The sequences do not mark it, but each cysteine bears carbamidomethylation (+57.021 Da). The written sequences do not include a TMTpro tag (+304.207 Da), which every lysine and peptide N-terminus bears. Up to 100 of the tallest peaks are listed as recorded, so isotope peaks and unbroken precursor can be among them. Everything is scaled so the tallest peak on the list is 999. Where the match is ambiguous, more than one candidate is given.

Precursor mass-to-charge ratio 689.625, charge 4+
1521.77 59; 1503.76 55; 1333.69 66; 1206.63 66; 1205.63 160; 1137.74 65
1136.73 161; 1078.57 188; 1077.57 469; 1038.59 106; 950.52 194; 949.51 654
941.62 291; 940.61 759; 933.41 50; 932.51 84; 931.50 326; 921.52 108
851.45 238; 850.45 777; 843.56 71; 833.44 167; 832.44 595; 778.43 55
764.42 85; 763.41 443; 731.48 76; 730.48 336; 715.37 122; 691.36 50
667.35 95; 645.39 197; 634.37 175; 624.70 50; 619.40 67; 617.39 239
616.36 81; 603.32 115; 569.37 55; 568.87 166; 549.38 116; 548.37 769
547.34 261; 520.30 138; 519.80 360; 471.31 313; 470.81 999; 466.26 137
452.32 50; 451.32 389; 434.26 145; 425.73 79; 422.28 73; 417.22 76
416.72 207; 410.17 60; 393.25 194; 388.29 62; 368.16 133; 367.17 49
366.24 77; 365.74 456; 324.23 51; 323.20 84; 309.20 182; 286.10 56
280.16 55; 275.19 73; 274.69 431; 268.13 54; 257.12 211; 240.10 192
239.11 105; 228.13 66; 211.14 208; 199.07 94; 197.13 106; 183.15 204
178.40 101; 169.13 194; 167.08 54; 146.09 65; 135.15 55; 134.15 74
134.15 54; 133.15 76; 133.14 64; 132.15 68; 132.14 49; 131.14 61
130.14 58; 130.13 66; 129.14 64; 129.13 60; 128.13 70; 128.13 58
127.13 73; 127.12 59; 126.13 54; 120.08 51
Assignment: ELSESVQQQSTPVPLIS[+79.9663]PK, probability 99%
Modified residues: phosphorylation on S17
Explained intensity: 85%
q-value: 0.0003
Taxon: Homo sapiens
Annotation: 470.81 y6-H3PO4++, 850.45 b5, 548.37 y2, 940.61 y6-H3PO4, 949.51 b6, 832.44 b5-H2O, 1077.57 b7, 365.74 y4-H3PO4++, 763.41 b4, 274.69 y2++, 451.32 y1, 519.80 y6++, 730.48 y4-H3PO4, 931.50 b6-H2O, 471.31 y6-H3PO4++ isotope, 941.62 y6-H3PO4 isotope, 547.34 b2, 617.39 y3-H3PO4, 851.45 b5 isotope, 257.12 int(QQ), 211.14 int(PL), 183.15 int(PL-CO), 169.13 int(PV-CO), 950.52 b6 isotope, 1078.57 b7 isotope, 309.20 y3-H3PO4++, 634.37 b3, 833.44 b5-H2O isotope, 568.87 y8-H3PO4++, 1136.73 y8-H3PO4, 1205.63 b8, 434.26 b1, 520.30 y6++ isotope, 715.37 y3, 549.38 y2 isotope, 921.52 a6, 1038.59 y6, 197.13 int(PV), 764.42 b4 isotope, 932.51 b6-H2O isotope, 616.36 b3-H2O, 366.24 y4-H3PO4++ isotope, 133.15 reporter ion, 731.48 y4-H3PO4 isotope, 134.15 reporter ion, 127.13 reporter ion, 422.28 y5-H3PO4++, 275.19 y2++ isotope, 843.56 y5-H3PO4, 128.13 reporter ion, 132.15 reporter ion, 619.40 y9-H3PO4++, 130.13 reporter ion, 1206.63 b8 isotope, 1333.69 b9, 228.13 int(VQ), 1137.74 y8-H3PO4 isotope, 129.14 reporter ion, 133.14 reporter ion, 131.14 reporter ion, 129.13 reporter ion, 1521.77 b11, 127.12 reporter ion, 128.13 reporter ion, 130.14 reporter ion, 569.37 y8-H3PO4++ isotope, 1503.76 b11-H2O, 135.15 reporter ion, 134.15 reporter ion, 126.13 reporter ion, 324.23 int(PLI), 452.32 y1 isotope, 132.14 reporter ion

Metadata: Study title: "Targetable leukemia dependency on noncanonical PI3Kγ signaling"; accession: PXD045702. The sample was taken from Homo sapiens. Enzyme: trypsin. Spectra from Orbitrap Fusion Lumos, fragmentation method HCD.